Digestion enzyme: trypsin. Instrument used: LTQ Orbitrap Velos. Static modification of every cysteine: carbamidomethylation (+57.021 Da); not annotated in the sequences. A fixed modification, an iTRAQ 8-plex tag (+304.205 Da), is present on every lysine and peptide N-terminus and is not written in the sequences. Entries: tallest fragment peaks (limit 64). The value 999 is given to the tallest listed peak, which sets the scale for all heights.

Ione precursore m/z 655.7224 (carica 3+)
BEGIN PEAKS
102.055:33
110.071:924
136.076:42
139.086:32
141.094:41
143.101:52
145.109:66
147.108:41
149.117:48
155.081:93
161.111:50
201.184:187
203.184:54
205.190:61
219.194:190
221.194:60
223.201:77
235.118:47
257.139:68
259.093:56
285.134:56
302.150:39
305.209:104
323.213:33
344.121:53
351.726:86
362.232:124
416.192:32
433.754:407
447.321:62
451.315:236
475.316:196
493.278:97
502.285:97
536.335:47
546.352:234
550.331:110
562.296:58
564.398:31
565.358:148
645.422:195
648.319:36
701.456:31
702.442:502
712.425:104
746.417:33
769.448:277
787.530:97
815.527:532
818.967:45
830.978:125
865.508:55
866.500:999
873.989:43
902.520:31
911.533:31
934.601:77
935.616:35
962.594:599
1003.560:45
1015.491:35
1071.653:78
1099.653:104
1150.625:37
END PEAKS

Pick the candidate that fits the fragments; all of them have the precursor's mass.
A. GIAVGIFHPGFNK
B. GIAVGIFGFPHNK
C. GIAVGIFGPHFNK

A = GIAVGIFHPGFNK. Matched b and y ions per candidate: 18 for A, 12 for B and 13 for C.

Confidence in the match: 99%
Assigned peaks:
110.071 → immonium H
155.081 → internal PG
235.118 → internal HP
257.139 → internal FH-CO
285.134 → internal FH
302.150 → internal PGF
305.209 → intact tag
362.232 → b1
416.192 → internal PGFN
433.754 → y5++
447.321 → a2
451.315 → y1
475.316 → b2
502.285 → y6++
546.352 → b3
550.331 → b8++
565.358 → y2
645.422 → b4
702.442 → b5
712.425 → y3
769.448 → y4
787.530 → a6
815.527 → b6
866.500 → y5
934.601 → a7
962.594 → b7
1003.560 → y6
1071.653 → a8
1099.653 → b8
1150.625 → y7